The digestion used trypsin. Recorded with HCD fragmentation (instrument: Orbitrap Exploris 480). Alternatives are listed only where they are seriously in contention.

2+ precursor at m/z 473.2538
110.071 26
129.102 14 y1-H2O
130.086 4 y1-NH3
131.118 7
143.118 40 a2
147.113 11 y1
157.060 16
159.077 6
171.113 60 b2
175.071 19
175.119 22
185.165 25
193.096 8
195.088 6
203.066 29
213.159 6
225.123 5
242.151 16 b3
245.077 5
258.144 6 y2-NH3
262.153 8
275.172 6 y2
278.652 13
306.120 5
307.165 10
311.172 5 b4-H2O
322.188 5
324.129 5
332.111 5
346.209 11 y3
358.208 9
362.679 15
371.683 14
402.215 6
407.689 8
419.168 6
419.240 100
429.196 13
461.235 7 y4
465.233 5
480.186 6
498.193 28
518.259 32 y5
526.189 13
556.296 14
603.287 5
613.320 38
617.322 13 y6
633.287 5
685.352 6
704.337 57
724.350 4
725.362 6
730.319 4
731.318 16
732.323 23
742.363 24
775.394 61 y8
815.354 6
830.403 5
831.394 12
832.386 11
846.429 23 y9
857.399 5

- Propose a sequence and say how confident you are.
  VAASVGN[Deamidated]AQK
Confidence: 99%

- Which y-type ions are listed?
  y1, y2, y3, y4, y5, y6, y8 and y9.

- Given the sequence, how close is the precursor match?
  From the calculated m/z, 473.2536, an error of +0.4 ppm follows.